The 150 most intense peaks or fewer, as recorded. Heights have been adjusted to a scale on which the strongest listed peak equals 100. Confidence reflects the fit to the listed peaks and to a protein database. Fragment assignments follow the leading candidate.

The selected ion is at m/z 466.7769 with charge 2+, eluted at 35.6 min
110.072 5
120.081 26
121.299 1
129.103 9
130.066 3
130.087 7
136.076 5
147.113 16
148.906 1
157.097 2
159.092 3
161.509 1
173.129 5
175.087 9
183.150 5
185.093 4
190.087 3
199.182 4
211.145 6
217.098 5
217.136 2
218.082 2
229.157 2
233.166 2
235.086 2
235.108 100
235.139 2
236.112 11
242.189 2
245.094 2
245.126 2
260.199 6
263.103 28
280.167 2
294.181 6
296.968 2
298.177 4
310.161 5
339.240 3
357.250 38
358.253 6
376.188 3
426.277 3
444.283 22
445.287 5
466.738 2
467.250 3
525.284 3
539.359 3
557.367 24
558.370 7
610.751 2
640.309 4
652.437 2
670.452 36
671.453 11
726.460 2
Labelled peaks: y(1)+ +K at 147.113; y(2)+ +L at 260.199; y(3)+ +P at 357.250; y(4)+ +S at 444.283; y(5)+ +L at 557.367; y(6)+ +L at 670.452; b(2)+ +DF at 263.103; b(3)+ +L at 376.188; y(1)-H2O+ at 129.103; y(1)-NH3+ at 130.087; y(2)-H2O+ at 242.189; y(3)-H2O+ at 339.240; y(4)-H2O+ at 426.277; y(5)-H2O+ at 539.359; y(6)-H2O+ at 652.437; b(2)-H2O+ at 245.094; a(2)+ at 235.108; internal SP-CO at 157.097; internal PL-CO at 183.150; internal SP at 185.093; internal PL at 211.145; internal LSP-H2O at 280.167; internal LSP at 298.177; immonium F at 120.081; a(2)+ M+1 at 236.112; y(3)+ M+1 at 358.253; y(4)+ M+1 at 445.287; y(5)+ M+1 at 558.370; y(6)+ M+1 at 671.453
Interpretation: DFLLSPLK 0.99
Modifications: none
Formula: C45H73N9O12
Share of listed intensity explained: 81%
Bonds covered: 6 of 7
Residues the ladder does not order: D1-F2

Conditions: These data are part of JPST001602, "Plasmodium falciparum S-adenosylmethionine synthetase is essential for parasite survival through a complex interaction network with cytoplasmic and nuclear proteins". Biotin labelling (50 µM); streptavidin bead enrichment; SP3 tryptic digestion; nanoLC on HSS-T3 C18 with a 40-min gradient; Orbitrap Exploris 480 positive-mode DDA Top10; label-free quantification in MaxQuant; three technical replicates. Conditions of this sample: organism: Plasmodium falciparum; strain: NF54; extract: streptavidin pull-down of biotinylated proteins; method: nanoLC-MS/MS Orbitrap Exploris 480 DDA positive mode. Protease: trypsin. Fragmentation mode: HCD.